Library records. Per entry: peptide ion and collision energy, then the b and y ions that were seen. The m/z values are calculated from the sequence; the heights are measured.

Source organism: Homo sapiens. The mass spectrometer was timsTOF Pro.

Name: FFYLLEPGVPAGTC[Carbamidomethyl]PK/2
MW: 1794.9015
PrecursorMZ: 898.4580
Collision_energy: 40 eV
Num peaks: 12
458.207 44 b3
571.292 23 b4
684.376 32 b5
730.355 73 y7
813.418 50 b6
829.424 20 y8
886.445 18 y9
983.498 88 y10
1066.561 18 b9
1112.541 100 y11
1225.625 47 y12
1338.709 51 y13

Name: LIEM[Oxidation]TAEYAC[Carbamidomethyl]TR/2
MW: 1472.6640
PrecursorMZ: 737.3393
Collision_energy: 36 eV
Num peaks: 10
276.167 80 y2
356.218 77 b3
436.197 88 y3
507.234 60 y4
670.298 60 y5
799.340 50 y6
870.377 100 y7
971.425 22 y8
1118.460 24 y9
1247.503 41 y10

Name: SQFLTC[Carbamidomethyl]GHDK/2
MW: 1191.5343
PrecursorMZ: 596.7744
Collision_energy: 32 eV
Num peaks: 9
363.166 36 b3
399.199 73 y3
456.220 96 y4
476.250 61 b4
616.251 91 y5
717.298 100 y6
830.383 83 y7
931.409 30 b8
977.451 46 y8

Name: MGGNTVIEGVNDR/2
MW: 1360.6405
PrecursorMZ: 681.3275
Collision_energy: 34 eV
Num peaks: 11
360.134 42 b4
503.257 51 y4
560.250 58 b6
560.279 46 y5
673.334 13 b7
689.321 55 y6
802.376 100 b8
802.405 44 y7
901.474 53 y8
1002.521 46 y9
1230.607 22 y12

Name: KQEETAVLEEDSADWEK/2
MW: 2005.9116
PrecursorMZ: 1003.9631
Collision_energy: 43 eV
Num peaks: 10
386.203 100 b3
462.235 40 y3
515.246 55 b4
616.294 64 b5
648.299 60 y5
687.331 79 b6
735.331 99 y6
786.399 93 b7
899.483 98 b8
1108.443 80 y9

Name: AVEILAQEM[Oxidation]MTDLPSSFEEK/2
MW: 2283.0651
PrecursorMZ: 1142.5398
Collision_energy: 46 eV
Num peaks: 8
405.198 83 y3
726.330 78 y6
823.383 40 y7
854.462 100 b8
936.467 50 y8
1001.497 54 b9
1152.542 47 y10
1348.612 35 b12

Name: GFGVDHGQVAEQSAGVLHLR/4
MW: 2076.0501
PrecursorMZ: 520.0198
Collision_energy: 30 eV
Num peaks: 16
383.240 76 y7++
425.262 94 y3
490.785 59 y9++
538.346 63 y4
613.273 34 b6
637.414 36 y5
670.294 61 b7
694.436 100 y6
704.389 36 y13++
765.473 74 y7
770.363 25 b16++
798.353 31 b8
852.505 71 y8
897.421 52 b9
980.564 32 y9
1109.606 35 y10

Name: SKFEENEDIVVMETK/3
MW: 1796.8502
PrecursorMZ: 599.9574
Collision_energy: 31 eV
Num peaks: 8
490.204 40 b8++
492.245 78 b4
508.244 46 y4
607.312 92 y5
706.380 31 y6
735.331 46 b6
819.464 33 y7
979.400 100 b8

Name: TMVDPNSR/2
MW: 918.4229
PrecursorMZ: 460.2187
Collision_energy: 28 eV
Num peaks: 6
332.164 12 b3
376.194 8 y3
473.247 100 y4
588.274 45 y5
687.342 91 y6
818.383 10 y7

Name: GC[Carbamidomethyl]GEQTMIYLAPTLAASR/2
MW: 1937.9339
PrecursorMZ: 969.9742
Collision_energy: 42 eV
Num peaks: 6
715.410 50 y7
786.447 100 y8
899.531 57 y9
1062.594 63 y10
1306.719 61 y12
1407.766 20 y13